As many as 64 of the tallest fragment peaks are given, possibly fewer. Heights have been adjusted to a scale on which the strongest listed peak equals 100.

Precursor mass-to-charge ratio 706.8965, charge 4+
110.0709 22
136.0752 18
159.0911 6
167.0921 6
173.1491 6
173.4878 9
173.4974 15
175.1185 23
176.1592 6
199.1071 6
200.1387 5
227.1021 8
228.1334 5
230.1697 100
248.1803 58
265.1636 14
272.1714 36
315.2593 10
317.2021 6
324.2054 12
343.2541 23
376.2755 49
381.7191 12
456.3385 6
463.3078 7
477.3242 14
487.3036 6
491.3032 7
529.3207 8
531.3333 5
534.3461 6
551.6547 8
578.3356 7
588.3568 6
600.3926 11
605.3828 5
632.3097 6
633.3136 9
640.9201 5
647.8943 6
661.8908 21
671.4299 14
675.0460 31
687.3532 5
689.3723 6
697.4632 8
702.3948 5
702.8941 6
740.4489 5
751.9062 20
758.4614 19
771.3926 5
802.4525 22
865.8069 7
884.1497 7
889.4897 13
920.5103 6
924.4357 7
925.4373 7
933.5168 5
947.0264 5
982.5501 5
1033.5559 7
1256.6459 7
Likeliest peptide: [TMT6plex]-SLTGVDYK[TMT6plex]PVSVTGAEDRDK[TMT6plex], 90%
Modifications: a TMT 6/10/11-plex tag on the N-terminus, a TMT 6/10/11-plex tag on K8 and a TMT 6/10/11-plex tag on K20
Elemental formula: C115[13C]12H209N28[15N]3O40
Share of listed intensity explained: 38%
Bond coverage: 9 of 19
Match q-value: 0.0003
Fragment annotation: 376.2755: y1, 491.3032: y2, 324.2054: y3++, 381.7191: y4++, 751.9062: y12++, 675.0460: y14+++, 317.2021: b1, 531.3333: b3, 588.3568: b4, 802.4525: b6, 661.8908: b8++, 702.3948: prec-H2O++++, 136.0752: imm. Y, 230.1697: intact tag

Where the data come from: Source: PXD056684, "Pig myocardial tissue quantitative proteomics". The sample was taken from Sus scrofa domesticus. Recorded for this sample: strain: Large White; material: myocardial tissue. The sample was digested using trypsin. Note that the data were acquired on Orbitrap Fusion with HCD fragmentation.